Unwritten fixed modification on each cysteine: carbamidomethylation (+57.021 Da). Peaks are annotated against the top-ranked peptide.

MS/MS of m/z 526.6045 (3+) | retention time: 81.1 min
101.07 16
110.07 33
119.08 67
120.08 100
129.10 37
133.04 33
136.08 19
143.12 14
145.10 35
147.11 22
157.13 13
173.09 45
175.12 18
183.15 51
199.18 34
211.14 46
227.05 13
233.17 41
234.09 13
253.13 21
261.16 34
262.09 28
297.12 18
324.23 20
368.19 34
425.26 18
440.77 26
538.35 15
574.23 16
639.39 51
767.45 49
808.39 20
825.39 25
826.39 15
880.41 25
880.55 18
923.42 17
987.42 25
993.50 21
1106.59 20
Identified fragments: {"y1 +K": 147.11, "y8": 880.41, "y9 +I": 993.50, "y10 +I": 1106.59, "b2 +TC": 262.09, "y1-H2O": 129.10, "a2": 234.09, "imm H": 110.07, "imm C(cam)": 133.04, "imm Y": 136.08}
Interpretation: TCPIIISSTAHYSK
Probability correct: 0.90
Close rivals: none close
Theoretical neutral mass: 1576.7919 Da
Precursor error: -0.2 ppm
Share of listed intensity explained: 22%
Backbone bonds with an ion: 5 of 13
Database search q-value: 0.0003

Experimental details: Experimental condition: organism: Gallus gallus; fraction: high-pH fraction 7. The proteins were cleaved with trypsin. Acquired on Q Exactive with HCD.